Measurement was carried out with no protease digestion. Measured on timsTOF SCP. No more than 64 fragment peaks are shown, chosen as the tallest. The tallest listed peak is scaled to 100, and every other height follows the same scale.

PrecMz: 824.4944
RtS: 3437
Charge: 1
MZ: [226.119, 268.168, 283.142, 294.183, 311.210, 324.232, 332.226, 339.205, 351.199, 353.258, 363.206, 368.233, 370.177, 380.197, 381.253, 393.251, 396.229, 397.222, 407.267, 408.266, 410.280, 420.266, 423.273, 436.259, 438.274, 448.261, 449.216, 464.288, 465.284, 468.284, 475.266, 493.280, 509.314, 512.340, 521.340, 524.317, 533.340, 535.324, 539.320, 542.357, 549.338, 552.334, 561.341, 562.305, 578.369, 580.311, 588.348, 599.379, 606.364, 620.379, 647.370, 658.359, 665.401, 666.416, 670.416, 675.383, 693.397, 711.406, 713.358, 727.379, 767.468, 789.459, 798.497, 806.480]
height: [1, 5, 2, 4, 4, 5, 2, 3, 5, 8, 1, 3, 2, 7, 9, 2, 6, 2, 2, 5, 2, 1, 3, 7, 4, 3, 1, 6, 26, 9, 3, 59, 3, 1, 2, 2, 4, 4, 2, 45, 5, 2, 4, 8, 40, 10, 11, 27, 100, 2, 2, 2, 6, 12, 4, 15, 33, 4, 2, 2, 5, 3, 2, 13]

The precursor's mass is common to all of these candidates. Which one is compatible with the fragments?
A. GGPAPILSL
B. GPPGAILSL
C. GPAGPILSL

GPAGPILSL, candidate C. The number of matched b and y ions is 8 for A, 7 for B and 10 for C.

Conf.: confident
What each peak is: b3 (226.119) | internal GPI (268.168) | b4 (283.142) | internal PIL (324.232) | internal AGPI (339.205) | b5 (380.197) | internal GPIL (381.253) | internal PAGPI (436.259) | a6 (465.284) | b6-H2O (475.266) | b6 (493.280) | y5 (542.357) | internal PAGPIL (549.338) | a7 (578.369) | b7-H2O (588.348) | y6 (599.379) | b7 (606.364) | a8 (665.401) | y7 (670.416) | b8-H2O (675.383) | b8 (693.397) | y8 (767.468) | p-H2O (806.480)